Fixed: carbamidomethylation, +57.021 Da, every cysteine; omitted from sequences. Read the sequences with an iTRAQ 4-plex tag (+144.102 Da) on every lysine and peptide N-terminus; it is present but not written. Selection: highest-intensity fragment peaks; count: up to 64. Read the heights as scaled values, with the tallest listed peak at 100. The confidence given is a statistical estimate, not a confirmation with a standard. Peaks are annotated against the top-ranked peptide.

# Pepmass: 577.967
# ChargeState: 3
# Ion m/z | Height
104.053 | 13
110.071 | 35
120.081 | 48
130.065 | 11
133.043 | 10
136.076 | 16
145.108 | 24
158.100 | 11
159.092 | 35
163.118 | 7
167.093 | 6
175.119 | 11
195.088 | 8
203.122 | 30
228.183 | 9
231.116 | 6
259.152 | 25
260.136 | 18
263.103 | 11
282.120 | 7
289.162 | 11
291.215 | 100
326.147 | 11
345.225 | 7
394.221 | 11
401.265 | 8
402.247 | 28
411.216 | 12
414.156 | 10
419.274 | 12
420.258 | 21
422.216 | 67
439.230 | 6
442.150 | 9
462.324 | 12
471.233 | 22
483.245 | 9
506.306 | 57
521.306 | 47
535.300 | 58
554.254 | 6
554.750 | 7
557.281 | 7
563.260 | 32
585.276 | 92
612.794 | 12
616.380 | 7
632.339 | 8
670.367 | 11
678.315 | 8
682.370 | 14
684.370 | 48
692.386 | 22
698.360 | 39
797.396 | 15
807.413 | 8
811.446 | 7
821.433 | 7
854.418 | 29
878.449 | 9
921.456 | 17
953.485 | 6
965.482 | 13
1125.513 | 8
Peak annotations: [(291.22, "y1 +K"), (419.27, "y2 +Q"), (506.31, "y3 +S"), (692.39, "y4 +W"), (807.41, "y5 +D"), (921.46, "y6 +N"), (260.14, "b1 +D"), (471.23, "b3 +PN"), (585.28, "b4 +N"), (698.36, "b5 +L"), (811.45, "b6 +L"), (401.27, "y2-18"), (402.25, "y2-17"), (557.28, "a4"), (670.37, "a5"), (326.15, "int PNN"), (439.23, "int PNNL"), (159.09, "immonium W"), (145.11, "cleaved tag")]
Proposed sequence: DPNNLLNDWSQK
Reliability: confident, 99%
Elemental formula: C70[13C]6H118N20[15N]2O24
Calculated monoisotopic mass: 1730.8831 Da
From protein: 26S proteasome non-ATPase regulatory subunit 12 (Psmd12, Q9D8W5)
Location: 420-431
Taxon: Mus musculus
Precursor neutral mass: 1730.879 Da
Stretches of unproven order: P2-N3

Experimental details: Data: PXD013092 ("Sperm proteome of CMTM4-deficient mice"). Species: Mus musculus. Experimental condition: material: sperm; itraq mix: Cmtm4 knockout and wild type. For digestion, trypsin was used. Data were collected on Q Exactive.